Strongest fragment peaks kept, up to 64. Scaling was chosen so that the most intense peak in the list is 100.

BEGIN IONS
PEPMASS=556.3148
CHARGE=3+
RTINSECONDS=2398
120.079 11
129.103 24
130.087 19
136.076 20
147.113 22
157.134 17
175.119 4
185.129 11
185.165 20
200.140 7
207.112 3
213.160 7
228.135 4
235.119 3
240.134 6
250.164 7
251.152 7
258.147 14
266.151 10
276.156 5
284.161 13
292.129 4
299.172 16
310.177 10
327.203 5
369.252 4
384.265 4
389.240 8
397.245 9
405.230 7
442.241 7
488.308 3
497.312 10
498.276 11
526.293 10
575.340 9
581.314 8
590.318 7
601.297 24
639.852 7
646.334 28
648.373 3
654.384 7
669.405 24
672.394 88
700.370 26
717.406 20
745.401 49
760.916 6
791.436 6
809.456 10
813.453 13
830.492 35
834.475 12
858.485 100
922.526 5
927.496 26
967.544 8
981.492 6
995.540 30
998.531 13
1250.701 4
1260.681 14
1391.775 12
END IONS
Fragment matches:
120.079	b2-17^2
129.103	y1-18
130.087	y1-17
147.113	y1
185.165	internal-VL-28
213.160	internal-VL
235.119	internal-HP
251.152	internal-LH
258.147	y2-18
266.151	internal-PSV-18
276.156	y2
284.161	internal-PSV
389.240	y3
397.245	internal-PSVL
405.230	y7^2
442.241	b4
488.308	y4
498.276	b9^2
575.340	y5
581.314	b11-18^2
590.318	b11^2
639.852	b12^2
646.334	b6
654.384	y6-18
672.394	y6
717.406	a7
745.401	b7
760.916	b14^2
791.436	y7-18
809.456	y7
830.492	a8
858.485	b8
967.544	a9
995.540	b9
1260.681	b12-18
1391.775	b13
Plausible peptides:
1. RVGEFGVLHPSVLEK (prob. 0.99)
Calculated monoisotopic mass: 1665.9202 Da; Backbone bonds with an ion: 10 of 14; Taxon: Sordaria macrospora; Residues whose order the peaks leave open: R1-E4, F5-G6

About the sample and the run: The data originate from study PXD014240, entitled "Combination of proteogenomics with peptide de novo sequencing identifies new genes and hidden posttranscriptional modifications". Organism: Sordaria macrospora. Conditions of this sample: strain: R19027 (wild type); genotype: wild type; genome: PRJNA391581; material: mycelium; time: 7 days; medium: BMM liquid medium; method: trypsin digestion, pH 8. Proteolysis was carried out with trypsin.